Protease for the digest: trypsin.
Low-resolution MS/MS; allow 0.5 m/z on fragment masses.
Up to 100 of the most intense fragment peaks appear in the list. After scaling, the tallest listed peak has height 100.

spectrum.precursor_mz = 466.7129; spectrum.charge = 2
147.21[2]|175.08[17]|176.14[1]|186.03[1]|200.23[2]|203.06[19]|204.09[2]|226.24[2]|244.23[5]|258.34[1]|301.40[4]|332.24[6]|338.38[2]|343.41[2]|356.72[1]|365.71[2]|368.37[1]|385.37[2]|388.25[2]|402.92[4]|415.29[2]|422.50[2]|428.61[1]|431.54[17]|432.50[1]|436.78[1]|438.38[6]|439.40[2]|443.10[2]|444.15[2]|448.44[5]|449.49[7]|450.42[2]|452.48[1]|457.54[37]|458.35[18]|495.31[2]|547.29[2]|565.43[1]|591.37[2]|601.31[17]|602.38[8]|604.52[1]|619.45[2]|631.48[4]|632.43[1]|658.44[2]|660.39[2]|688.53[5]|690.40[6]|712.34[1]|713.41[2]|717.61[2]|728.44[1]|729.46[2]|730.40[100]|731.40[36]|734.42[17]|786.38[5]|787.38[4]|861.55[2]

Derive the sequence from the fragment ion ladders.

The precursor at m/z 466.7129, charge 2+, has a neutral mass of 931.411 Da.

From a start of water plus a proton (19.018), the y ions read from the C-terminal end:
y ion 438.38: +419.36 = a stretch that the mass alone does not identify
y ion 601.31: +162.93 = Y
y ion 730.40: +129.09 = E
Step from the final y ion to the whole peptide (MH+): 202.02 = a gap that fits A + M, or C + V, or D + S, or T + T (order open)

b ions: N-terminus first, starting mass one proton (1.007):
b2 203.06: +202.05 = a gap that fits A + M, or C + V, or D + S, or T + T (order open)
b3 332.24: +129.18 = E
b4 495.31: +163.07 = Y
b5 658.44: +163.13 = Y
b6 786.38: +127.94 = K/Q
MH+ minus water minus the last b ion: 128.03 = K/Q

So far the sequence reads [202.05]EYY(K/Q)(K/Q), with masses in place of the unread parts.

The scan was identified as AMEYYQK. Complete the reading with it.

AM accounts for the 202.05 gap (calc. 202.078).
Peptide mass: 931.411 Da (calculated).

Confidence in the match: almost certain
What each peak is: y3 = 438.38 | y4 = 601.31 | y4++ = 301.40 | y5 = 730.40 | y5++ = 365.71 | y6++ = 431.54 | b2 = 203.06 | b3 = 332.24 | b4 = 495.31 | b5 = 658.44 | b6 = 786.38 | y5-NH3 = 713.41 | a2 = 175.08 | precursor-H2O++ = 457.54 | y3 isotope = 439.40 | y4 isotope = 602.38 | y5 isotope = 731.40